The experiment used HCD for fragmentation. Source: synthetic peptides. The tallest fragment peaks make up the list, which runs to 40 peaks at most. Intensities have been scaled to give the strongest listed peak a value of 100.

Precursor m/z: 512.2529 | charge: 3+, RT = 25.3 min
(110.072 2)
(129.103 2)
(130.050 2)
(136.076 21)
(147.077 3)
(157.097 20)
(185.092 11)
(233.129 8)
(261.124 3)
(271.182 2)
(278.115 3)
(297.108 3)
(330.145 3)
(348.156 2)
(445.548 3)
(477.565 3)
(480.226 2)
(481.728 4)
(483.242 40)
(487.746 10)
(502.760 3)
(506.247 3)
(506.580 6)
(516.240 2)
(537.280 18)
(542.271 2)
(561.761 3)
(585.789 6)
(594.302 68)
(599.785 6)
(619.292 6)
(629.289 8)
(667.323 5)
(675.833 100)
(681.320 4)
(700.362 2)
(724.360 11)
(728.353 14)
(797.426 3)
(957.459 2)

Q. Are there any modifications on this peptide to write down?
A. Yes, the peptide carries carbamidomethylation on C6.

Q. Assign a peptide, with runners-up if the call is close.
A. SPYNVC[+57.0215]SGERRPL
Match probability: 99%

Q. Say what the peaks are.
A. 675.833 (y11(2+)), 594.302 (y10(2+)), 483.242 (y12(3+)), 136.076 (imm Y), 157.097 (a2), 537.280 (y9(2+)), 724.360 (y12(2+)), 185.092 (b2), 487.746 (y8(2+)), 233.129 (int(PY-CO)), 506.580 (p-NH3(3+)), 585.789 (y10-NH3(2+)), 667.323 (y11-NH3(2+)), 278.115 (int(YN)), 261.124 (int(PY)), 797.426 (y7-NH3), 330.145 (b3-H2O), 506.247 (p-H2O(3+)), 957.459 (y8-NH3), 348.156 (b3), 271.182 (y4(2+))